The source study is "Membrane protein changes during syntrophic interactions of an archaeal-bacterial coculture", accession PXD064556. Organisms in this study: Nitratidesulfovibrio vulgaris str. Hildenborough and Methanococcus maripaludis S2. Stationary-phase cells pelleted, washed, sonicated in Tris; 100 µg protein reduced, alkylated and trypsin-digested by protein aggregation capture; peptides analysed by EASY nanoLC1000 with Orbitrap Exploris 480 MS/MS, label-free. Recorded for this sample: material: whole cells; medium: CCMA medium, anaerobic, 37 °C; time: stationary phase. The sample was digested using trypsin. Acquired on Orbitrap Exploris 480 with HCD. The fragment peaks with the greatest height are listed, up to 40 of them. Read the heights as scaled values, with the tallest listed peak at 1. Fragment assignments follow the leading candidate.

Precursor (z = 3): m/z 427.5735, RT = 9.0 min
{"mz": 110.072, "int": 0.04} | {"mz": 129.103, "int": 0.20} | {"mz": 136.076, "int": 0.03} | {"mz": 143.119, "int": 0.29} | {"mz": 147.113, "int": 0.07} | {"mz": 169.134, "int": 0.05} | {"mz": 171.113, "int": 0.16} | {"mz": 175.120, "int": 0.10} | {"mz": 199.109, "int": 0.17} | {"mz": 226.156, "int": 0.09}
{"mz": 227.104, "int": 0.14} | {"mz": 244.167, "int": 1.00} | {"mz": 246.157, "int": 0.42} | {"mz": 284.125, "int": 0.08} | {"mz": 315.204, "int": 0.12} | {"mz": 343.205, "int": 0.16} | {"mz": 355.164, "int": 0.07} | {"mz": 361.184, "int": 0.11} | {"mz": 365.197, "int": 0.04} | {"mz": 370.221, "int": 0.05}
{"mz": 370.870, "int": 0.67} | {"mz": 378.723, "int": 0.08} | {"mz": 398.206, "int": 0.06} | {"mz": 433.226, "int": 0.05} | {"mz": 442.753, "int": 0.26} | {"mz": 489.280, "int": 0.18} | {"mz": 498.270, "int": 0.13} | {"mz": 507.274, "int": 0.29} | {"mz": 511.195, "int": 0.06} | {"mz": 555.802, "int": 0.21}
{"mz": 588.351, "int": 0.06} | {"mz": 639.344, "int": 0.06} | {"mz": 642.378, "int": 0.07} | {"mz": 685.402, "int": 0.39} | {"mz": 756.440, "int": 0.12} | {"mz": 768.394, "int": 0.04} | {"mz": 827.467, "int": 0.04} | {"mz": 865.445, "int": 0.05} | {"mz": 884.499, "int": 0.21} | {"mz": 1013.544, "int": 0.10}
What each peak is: 175.120 y1+ +R; 246.157 y2+ +A; 361.184 y3+ +D; 489.280 y4+ +K; 588.351 y5+ +V; 685.402 y6+ +P; 343.205 y6++; 756.440 y7+ +A; 378.723 y7++; 884.499 y9+ +GA; 442.753 y9++; 1013.544 y10+ +E; 507.274 y10++; 555.802 y11++ +P; 370.870 y11+++; 171.113 b2+ +VA; 498.270 y10-H2O++; 143.119 a2+; 199.109 internal PE-CO; 227.104 internal PE; 284.125 internal PEG; 355.164 internal APEG
Suggested sequence: VAPEGAAPVKDAR 99%
Formula: C55H93N17O18
Explained intensity: 67%
Bond coverage: 10 of 12
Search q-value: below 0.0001
Taxon: Nitratidesulfovibrio vulgaris
Measured neutral mass: 1279.699 Da
Stretches of unproven order: V1-A2, G5-A6